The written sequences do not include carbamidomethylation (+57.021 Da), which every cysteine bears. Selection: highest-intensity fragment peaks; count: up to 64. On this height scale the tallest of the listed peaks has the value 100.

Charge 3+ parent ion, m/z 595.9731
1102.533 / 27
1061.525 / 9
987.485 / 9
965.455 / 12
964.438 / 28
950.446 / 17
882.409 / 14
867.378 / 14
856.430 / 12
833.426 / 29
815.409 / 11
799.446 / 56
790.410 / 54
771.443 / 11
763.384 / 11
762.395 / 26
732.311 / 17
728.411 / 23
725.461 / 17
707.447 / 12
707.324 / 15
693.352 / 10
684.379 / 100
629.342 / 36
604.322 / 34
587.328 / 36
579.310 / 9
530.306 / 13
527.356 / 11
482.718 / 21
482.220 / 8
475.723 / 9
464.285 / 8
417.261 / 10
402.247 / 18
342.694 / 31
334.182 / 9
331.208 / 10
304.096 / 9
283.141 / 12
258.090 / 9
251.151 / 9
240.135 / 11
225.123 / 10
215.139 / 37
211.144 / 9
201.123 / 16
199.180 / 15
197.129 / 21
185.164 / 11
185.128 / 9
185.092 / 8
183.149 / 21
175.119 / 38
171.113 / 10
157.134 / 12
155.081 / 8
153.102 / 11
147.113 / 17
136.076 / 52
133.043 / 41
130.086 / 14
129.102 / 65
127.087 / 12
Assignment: LFRPDVAMGDPGQAGVR
Probability: 99%
Could also be: none
Calculated monoisotopic mass: 1784.8992 Da
Matched intensity: 35%
Bonds covered: 12 of 16
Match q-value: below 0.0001
Measured neutral mass: 1784.897 Da
Stretches of unproven order: L1-F2, P4-D5, G9-D10, G15-V16
Fragment annotation:
1102.533 / 27 b(10)
1061.525 / 9 unassigned
987.485 / 9 unassigned
965.455 / 12 unassigned
964.438 / 28 unassigned
950.446 / 17 unassigned
882.409 / 14 unassigned
867.378 / 14 unassigned
856.430 / 12 y(9)
833.426 / 29 unassigned
815.409 / 11 unassigned
799.446 / 56 b(7)
790.410 / 54 unassigned
771.443 / 11 unassigned
763.384 / 11 y(15)++
762.395 / 26 unassigned
732.311 / 17 unassigned
728.411 / 23 b(6)
725.461 / 17 unassigned
707.447 / 12 unassigned
707.324 / 15 unassigned
693.352 / 10 unassigned
684.379 / 100 y(7)
629.342 / 36 b(5)
604.322 / 34 unassigned
587.328 / 36 y(6)
579.310 / 9 unassigned
530.306 / 13 y(5)
527.356 / 11 unassigned
482.718 / 21 unassigned
482.220 / 8 unassigned
475.723 / 9 unassigned
464.285 / 8 unassigned
417.261 / 10 b(3)
402.247 / 18 y(4)
342.694 / 31 y(7)++
334.182 / 9 y(7)-NH3++
331.208 / 10 y(3)
304.096 / 9 internal-MGD
283.141 / 12 internal-PGQ
258.090 / 9 unassigned
251.151 / 9 unassigned
240.135 / 11 unassigned
225.123 / 10 unassigned
215.139 / 37 unassigned
211.144 / 9 unassigned
201.123 / 16 unassigned
199.180 / 15 unassigned
197.129 / 21 unassigned
185.164 / 11 unassigned
185.128 / 9 unassigned
185.092 / 8 unassigned
183.149 / 21 unassigned
175.119 / 38 y(1)
171.113 / 10 unassigned
157.134 / 12 unassigned
155.081 / 8 unassigned
153.102 / 11 unassigned
147.113 / 17 unassigned
136.076 / 52 unassigned
133.043 / 41 unassigned
130.086 / 14 unassigned
129.102 / 65 unassigned
127.087 / 12 unassigned

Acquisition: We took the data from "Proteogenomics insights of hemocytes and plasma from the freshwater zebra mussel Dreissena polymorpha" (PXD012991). Derived from Dreissena polymorpha. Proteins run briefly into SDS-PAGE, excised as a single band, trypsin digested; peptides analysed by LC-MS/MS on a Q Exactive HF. Digestion: trypsin.